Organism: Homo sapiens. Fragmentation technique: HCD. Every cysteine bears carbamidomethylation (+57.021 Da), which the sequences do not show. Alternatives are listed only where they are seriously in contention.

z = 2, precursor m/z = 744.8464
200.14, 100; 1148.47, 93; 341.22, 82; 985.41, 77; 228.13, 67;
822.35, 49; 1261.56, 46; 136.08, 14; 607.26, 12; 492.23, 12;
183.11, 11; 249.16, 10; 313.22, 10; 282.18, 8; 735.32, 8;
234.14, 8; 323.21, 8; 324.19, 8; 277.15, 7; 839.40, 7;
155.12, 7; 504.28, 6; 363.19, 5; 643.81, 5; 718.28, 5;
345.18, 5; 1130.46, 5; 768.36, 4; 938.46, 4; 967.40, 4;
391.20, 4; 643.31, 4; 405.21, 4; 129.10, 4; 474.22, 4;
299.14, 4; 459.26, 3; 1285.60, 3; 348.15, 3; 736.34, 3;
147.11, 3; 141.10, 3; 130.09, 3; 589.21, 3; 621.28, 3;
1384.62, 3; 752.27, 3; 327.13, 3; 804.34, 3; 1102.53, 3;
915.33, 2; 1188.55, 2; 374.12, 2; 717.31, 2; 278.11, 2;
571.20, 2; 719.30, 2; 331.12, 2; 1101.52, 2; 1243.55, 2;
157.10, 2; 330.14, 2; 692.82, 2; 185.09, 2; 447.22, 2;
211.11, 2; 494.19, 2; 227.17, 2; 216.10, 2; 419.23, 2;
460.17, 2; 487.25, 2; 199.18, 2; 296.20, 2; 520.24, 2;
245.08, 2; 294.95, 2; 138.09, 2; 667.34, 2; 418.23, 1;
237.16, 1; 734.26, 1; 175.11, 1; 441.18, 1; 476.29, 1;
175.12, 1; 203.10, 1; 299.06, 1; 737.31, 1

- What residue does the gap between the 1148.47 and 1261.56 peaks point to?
  Gap: 113.09 | Match: leucine or isoleucine (L/I) | Residue mass: 113.08

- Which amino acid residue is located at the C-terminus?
  Lysine (K).

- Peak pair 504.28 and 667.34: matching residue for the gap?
  It works out to 163.06, which fits tyrosine (Y) (residue mass 163.06).

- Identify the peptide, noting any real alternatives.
  1. NLLYYSQDEESK: 0.99

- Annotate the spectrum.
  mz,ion
147.11,y1
234.14,y2
363.19,y3
492.23,y4
607.26,y5
735.32,y6
822.35,y7
985.41,y8
1148.47,y9
1261.56,y10
228.13,b2
341.22,b3
504.28,b4
667.34,b5
129.10,y1-H2O
130.09,y1-NH3
345.18,y3-H2O
474.22,y4-H2O
717.31,y6-H2O
718.28,y6-NH3
804.34,y7-H2O
967.40,y8-H2O
1130.46,y9-H2O
1243.55,y10-H2O
211.11,b2-NH3
323.21,b3-H2O
324.19,b3-NH3
487.25,b4-NH3
200.14,a2
313.22,a3
476.29,a4
736.34,precursor-NH3 2+
199.18,int LL-CO
216.10,int SQ
227.17,int LL
245.08,int DE
249.16,int LY-CO
277.15,int LY
299.14,int YY-CO
327.13,int YY
331.12,int SQD
374.12,int DEE
460.17,int SQDE
494.19,int YSQD
136.08,Y immonium

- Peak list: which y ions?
  y1, y2, y3, y4, y5, y6, y7, y8, y9 and y10.

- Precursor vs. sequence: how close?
  The error is +0.2 ppm relative to the theoretical m/z of 744.8463.

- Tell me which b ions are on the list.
  b2, b3, b4 and b5.

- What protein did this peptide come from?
  Calcium/calmodulin-dependent protein kinase type 1D (CAMK1D, Q8IU85), residues 149 to 160.